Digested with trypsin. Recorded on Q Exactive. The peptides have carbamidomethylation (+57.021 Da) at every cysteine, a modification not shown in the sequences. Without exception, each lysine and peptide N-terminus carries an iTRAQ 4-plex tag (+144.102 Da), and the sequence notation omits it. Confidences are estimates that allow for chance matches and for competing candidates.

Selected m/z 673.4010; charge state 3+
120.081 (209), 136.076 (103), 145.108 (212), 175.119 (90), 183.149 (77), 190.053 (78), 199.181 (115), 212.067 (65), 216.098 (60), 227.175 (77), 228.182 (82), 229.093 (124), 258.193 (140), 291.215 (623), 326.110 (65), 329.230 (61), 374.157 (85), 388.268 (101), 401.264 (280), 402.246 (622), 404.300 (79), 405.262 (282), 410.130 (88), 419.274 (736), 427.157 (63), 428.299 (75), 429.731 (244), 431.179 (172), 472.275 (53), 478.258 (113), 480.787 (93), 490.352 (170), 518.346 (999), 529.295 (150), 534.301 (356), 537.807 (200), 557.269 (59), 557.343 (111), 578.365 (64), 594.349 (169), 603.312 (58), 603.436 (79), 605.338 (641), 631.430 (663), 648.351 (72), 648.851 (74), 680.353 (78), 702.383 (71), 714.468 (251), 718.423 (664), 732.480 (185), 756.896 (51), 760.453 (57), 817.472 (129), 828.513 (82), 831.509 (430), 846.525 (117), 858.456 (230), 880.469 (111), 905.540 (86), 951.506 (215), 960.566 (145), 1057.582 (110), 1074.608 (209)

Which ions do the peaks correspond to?
y1+ +K at 291.215, y2+ +Q at 419.274, y3+ +D at 534.301, y4+ +A at 605.338, y5+ +L at 718.423, y6+ +L at 831.509, b1+ +I at 258.193, b2+ +F at 405.262, b3+ +L at 518.346, b4+ +L at 631.430, b5+ +T at 732.480, b6+ +N at 846.525, b7+ +N at 960.566, b8+ +N at 1074.608, y2-H2O+ at 401.264, y2-NH3+ at 402.246, b5-H2O+ at 714.468, b6-H2O+ at 828.513, b8-NH3+ at 1057.582, a3+ at 490.352, a4+ at 603.436, int. LL-CO at 199.181, int. TN at 216.098, int. LL at 227.175, int. NN at 229.093, imm. F at 120.081, whole tag at 145.108

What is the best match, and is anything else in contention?
1. IFLLTNNNLLLADQK - 0.99

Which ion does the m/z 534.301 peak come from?
Assignment for m/z 534.301: y3+, i.e. the last 3 residues (DQK), charge 1+.

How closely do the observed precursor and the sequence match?
Taking 673.4011 as the calculated m/z, the error equals -0.2 ppm.

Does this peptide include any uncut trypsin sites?
Missed sites: 0.

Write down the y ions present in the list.
y1, y2, y3, y4, y5 and y6.